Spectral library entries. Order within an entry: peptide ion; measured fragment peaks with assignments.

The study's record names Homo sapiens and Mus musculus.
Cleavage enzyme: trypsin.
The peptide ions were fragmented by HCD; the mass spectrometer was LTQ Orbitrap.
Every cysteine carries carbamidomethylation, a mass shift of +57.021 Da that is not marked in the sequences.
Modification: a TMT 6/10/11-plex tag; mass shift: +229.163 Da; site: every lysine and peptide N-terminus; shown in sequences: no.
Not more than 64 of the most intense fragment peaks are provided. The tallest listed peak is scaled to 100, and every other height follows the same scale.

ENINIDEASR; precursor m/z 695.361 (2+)
110.071 10
112.087 8 imm R-NH3
115.087 11
116.071 9
158.092 31 y(1)-NH3
173.149 6
175.119 75 y(1)
178.349 16
186.153 8
188.159 6
200.139 17 int(NI-CO)
202.118 5
226.118 15
228.134 20 int(NI)
229.118 7 int(ID)
230.170 70 tag ion
245.077 15 int(DE)
245.124 25 y(2)-NH3
248.181 6
262.151 9 y(2)
312.177 6
316.114 6 int(DEA)
316.161 10 y(3)-NH3
331.218 28 a(1)
333.188 39 y(3)
342.177 8 int(NIN)
343.161 8 int(NID)
359.213 41 b(1)
376.275 8
430.250 8
444.220 14 y(4)-H2O
445.260 14 a(2)
462.230 100 y(4)
473.255 71 b(2)
543.334 8
558.344 29 a(3)
560.230 7 y(5)-NH3
577.257 12 y(5)
586.339 42 b(3)
642.356 7
655.345 19
672.387 12 a(4)
686.355 8 prec-H2O(2+)
690.340 7 y(6)
693.272 5
700.382 80 b(4)
785.471 7 a(5)
787.357 10 y(7)-NH3
804.382 16 y(7)
813.466 13 b(5)
814.422 5
911.467 10 b(6)-NH3
917.467 12 y(8)
928.493 57 b(6)
977.483 7
1014.483 9 y(9)-NH3
1031.510 28 y(9)
1057.534 17 b(7)
1160.550 11
1214.565 7
1217.576 10
1231.589 34
1234.597 28
1235.595 44
Chance of being right: 99%